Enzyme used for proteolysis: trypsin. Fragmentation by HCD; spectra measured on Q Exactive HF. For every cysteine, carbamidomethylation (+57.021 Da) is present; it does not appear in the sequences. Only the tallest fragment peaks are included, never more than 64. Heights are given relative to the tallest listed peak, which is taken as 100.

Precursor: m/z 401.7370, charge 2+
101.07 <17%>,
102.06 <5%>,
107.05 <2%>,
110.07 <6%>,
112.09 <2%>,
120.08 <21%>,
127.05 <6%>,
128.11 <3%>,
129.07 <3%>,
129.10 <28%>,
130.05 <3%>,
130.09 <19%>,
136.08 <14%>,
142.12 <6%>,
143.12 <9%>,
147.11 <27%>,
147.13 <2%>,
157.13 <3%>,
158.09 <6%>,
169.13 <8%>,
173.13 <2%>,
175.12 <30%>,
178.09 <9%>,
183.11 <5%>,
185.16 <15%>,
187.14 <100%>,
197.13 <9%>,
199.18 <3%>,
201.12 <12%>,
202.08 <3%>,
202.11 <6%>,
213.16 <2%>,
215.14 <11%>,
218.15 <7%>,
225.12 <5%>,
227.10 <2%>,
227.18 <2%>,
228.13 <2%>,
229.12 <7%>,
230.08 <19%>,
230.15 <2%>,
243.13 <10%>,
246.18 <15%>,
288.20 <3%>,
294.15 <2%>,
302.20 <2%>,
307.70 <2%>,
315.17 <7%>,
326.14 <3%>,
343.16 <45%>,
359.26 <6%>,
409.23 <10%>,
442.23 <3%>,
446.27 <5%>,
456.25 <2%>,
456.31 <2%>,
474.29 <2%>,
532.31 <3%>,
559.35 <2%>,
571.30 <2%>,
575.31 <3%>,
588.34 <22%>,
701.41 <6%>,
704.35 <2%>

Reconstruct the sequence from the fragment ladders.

For precursor m/z 401.7370 and charge 2+: neutral mass 801.459 Da.

Reading from the C-terminal end, the y series starts at water plus a proton (19.018):
y1 147.11: +128.09 = K
y2 246.18: +99.07 = V
y3 359.26: +113.08 = L/I
y4 474.29: +115.03 = D
y5 588.34: +114.05 = N
y6 701.41: +113.07 = L/I
What remains between the final y ion and the whole peptide (MH+)? 101.06 = T

Peptide match TLNDLVK; calc. mass 801.460 Da. Caveat: nothing in these steps tells L from I.

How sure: 99%
Interpreted peaks: a2+ 187.14, internal LND 343.16, y1-H2O+ 129.10, y1+ 147.11, y5+ 588.34, y1-NH3+ 130.09, y2+ 246.18, b2+ 215.14, b2-H2O+ 197.13, y3+ 359.26, y6+ 701.41, internal NDLV 442.23, y5-NH3+ 571.30, y4+ 474.29, internal LNDL 456.25